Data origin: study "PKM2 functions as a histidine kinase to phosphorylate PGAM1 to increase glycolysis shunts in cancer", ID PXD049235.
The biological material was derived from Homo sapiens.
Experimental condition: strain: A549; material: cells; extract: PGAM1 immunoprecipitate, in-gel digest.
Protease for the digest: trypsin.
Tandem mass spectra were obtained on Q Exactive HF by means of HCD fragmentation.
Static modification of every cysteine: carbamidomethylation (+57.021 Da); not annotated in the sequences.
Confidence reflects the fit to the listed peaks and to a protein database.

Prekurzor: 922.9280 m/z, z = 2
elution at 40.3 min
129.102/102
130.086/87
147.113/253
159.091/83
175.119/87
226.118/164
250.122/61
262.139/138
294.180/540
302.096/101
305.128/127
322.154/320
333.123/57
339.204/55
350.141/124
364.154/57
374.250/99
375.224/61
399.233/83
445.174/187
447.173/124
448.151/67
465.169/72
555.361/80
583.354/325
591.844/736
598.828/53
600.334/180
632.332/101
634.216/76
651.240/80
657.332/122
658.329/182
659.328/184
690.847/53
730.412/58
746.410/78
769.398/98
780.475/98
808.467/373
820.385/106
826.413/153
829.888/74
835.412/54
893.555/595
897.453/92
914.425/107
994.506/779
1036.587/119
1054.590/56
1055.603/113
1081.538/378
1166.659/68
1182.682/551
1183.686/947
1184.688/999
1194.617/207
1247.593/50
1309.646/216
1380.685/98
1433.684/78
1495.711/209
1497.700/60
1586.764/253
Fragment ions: 175.12 y1 +R; 374.25 y3 +AK; 632.33 y5 +EE; 769.40 y6 +H; 826.41 y7 +G; 897.45 y8 +A; 994.51 y9 +P; 1081.54 y10 +S; 1194.62 y11 +L; 1309.65 y12 +D; 1380.69 y13 +A; 690.85 y13^2; 1495.71 y14 +D; 829.89 y15^2 +Y; 651.24 b5; 322.15 a2; 914.43 prec-NH3^2; 226.12 int PAG; 302.10 int DAD; 159.09 W immonium
Candidate: WYDADLSPAGHEEAKR
Posterior probability: 99%
Not ruled out: none
Modifications: none | Calculated mass: 1843.8489 Da | Precursor error: -4.1 ppm | Intensity explained: 28% | Bonds covered: 13 of 15 | Precursor neutral mass: 1843.841 Da | Termini: one end was not made by the enzyme | Order taken from the database: A14-K15